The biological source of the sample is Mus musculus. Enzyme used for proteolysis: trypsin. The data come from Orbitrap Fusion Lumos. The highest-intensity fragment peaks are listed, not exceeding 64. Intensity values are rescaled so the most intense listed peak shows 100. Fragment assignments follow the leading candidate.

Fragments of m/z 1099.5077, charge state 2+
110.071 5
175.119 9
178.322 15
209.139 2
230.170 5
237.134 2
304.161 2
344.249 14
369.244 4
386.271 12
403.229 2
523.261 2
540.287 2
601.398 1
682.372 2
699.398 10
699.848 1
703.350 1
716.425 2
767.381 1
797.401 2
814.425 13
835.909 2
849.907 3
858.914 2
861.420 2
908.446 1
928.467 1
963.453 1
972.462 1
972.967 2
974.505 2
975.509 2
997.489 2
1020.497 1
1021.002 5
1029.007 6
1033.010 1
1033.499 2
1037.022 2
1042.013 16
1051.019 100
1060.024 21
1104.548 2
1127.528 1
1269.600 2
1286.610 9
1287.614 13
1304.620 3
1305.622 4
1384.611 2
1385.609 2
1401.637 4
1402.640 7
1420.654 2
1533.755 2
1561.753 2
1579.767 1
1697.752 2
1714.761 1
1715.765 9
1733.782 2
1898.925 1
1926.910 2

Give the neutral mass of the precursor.
Result 2197.001 Da; calc: (m/z − 1.00728) × 2.

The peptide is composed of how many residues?
The peptide is 17 residues long.

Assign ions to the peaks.
175.119 (y1 +R); 304.161 (y2 +E); 403.229 (y3 +V); 540.287 (y4 +H); 703.350 (y5 +Y); 861.420 (y7 +TG); 974.505 (y8 +I); 386.271 (b1 +(+229.16)-R); 699.398 (b4 +PTD); 814.425 (b5 +D); 928.467 (b7 +GG); 523.261 (y4-NH3); 1286.610 (y12-H3PO4); 1401.637 (y13-H3PO4); 1714.761 (y16-H3PO4); 682.372 (b4-NH3); 797.401 (b5-NH3); 997.489 (b8-H3PO4); 110.071 (imm. H); 230.170 (intact tag); 975.509 (y8 isotope); 1287.614 (y12-H3PO4 isotope)

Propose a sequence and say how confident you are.
(+229.16)-RPTDDGGS(+79.97)EITGYHVER
ID confidence: almost certain

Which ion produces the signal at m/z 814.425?
The peak at m/z 814.425 is the ion b5, which here means the first 5 residues (RPTDD), charge 1+.

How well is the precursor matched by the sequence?
From the calculated m/z, 1099.5075, an error of +0.2 ppm follows.